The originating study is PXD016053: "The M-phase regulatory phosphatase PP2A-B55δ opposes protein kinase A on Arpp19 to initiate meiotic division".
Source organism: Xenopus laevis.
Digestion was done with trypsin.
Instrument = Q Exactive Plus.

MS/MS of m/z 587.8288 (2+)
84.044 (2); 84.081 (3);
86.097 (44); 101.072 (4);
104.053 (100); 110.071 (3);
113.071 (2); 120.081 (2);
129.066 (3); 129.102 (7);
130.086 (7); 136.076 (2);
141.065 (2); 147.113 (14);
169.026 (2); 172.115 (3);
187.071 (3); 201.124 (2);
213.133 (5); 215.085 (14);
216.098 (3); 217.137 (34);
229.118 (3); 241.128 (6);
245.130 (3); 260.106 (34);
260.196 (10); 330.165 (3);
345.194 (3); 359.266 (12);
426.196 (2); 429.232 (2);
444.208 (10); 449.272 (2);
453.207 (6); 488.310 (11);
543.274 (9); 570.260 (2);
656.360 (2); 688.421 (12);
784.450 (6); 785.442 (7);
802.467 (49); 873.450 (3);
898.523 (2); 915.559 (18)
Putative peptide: AGMINTVEVLK - very strong
Modified residues: none
Elemental formula: C51H91N13O16S
Theoretical neutral mass: 1173.6427 Da
Precursor error: +0.3 ppm
Matched intensity: 85%
Bonds covered: 8 of 10
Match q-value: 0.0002
Neutral mass: 1173.643 Da
Residues the ladder does not order: A1-G2, T6-V7
Matched peaks:
104.05,imm(M)
802.47,y7
86.10,imm(L/I)
260.11,b3
217.14,int(MI-CO)
915.56,y8
147.11,y1
359.27,y3
688.42,y6
488.31,y4
444.21,int(NTVE)
260.20,y2
129.10,y1-H2O
130.09,y1-NH3
785.44,y7-NH3
784.45,y7-H2O
101.07,a2
216.10,int(NT)
84.08,imm(K-NH3)
129.07,b2
330.17,int(TVE)
245.13,int(MI)
229.12,int(VE)
898.52,y8-NH3
570.26,b6-H2O
429.23,int(TVEV)
201.12,int(TV)
449.27,y8-H2O^2
84.04,imm(E-H2O)